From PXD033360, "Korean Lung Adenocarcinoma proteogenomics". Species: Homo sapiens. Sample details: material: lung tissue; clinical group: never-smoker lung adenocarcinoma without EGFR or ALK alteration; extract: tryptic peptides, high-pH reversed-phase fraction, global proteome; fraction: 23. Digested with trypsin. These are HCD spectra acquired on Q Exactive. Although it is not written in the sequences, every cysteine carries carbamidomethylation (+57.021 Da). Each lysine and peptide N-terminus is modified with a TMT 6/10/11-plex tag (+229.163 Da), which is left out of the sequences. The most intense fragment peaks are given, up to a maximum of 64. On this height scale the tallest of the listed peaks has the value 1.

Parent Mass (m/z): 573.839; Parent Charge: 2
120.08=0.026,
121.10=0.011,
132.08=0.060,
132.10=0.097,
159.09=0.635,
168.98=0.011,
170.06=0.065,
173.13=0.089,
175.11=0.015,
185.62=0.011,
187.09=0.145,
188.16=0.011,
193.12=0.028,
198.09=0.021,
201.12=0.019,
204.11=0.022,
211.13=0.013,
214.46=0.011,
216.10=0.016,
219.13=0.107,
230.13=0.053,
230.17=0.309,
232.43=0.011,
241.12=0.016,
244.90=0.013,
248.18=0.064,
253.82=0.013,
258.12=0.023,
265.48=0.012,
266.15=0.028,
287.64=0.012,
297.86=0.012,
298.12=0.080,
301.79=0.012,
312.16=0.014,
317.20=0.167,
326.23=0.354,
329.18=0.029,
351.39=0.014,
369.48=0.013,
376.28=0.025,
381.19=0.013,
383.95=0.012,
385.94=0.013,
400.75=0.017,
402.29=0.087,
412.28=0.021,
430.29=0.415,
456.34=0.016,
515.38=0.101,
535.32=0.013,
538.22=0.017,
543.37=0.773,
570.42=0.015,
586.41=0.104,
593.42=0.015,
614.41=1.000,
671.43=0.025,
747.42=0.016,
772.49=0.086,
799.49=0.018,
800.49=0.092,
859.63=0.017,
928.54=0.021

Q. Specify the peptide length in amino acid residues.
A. Peptide length = 8 residues.

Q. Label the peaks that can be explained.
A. y1 +L 132.10, y2 +S 219.13, b1 +S 317.20, b2 +L 430.29, b3 +L 543.37, b4 +A 614.41, b5 +W 800.49, b6 +Q 928.54, y2-H2O 201.12, y3-H2O 329.18, b2-H2O 412.28, a2 402.29, a3 515.38, a4 586.41, a5 772.49, internal QS-H2O 198.09, internal QS 216.10, internal AW-CO 230.13, internal AW 258.12, imm(W) 159.09, whole tag 230.17

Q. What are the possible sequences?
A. SLLAWQSL - 0.99

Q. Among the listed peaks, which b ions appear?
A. b1, b2, b3, b4, b5 and b6.

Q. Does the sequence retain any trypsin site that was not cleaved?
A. Missed sites: 0.